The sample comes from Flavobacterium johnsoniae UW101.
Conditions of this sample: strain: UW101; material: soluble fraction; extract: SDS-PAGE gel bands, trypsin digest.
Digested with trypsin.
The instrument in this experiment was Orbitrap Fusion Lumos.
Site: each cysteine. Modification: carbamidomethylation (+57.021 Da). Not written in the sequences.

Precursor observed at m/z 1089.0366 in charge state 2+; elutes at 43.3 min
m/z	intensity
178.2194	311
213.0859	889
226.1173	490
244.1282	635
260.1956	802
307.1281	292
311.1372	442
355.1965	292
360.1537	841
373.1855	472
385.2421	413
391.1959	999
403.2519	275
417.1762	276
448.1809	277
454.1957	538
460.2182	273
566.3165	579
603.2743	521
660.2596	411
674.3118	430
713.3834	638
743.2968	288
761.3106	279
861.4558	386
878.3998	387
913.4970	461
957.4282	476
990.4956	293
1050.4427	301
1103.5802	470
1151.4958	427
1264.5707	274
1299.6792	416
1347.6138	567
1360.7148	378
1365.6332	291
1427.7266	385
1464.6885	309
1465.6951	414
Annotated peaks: y2 = 260.1956, y3 = 403.2519, y4 = 566.3165, y5 = 713.3834, y7 = 913.4970, y11 = 1299.6792, y13 = 1427.7266, b2 = 244.1282, b3 = 391.1959, b5 = 603.2743, b8 = 878.3998, b10 = 1050.4427, b11 = 1151.4958, b12 = 1264.5707, b13 = 1365.6332, b14 = 1464.6885, y3-18 = 385.2421, b2-18 = 226.1173, b3-18 = 373.1855, b13-18 = 1347.6138, b13-18^2+ = 674.3118, int(PD) = 213.0859, int(YE(+14.02)) = 307.1281, int(FY) = 311.1372, int(DFP) = 360.1537, int(PDFG) = 417.1762, int(FYE(+14.02)) = 454.1957, b14 M+1 = 1465.6951
Best hit: KDFPDFGAGDTITVFYE(+14.02)IK
Chance of being right: 0.90
Chemical formula: C103H149N21O31; Calculated mass: 2176.0728 Da; Share of listed intensity explained: 77%; Protein: Large ribosomal subunit protein bL19 (rplS, A5FHV5); Protein positions: 16-34; Observed mass: 2176.059 Da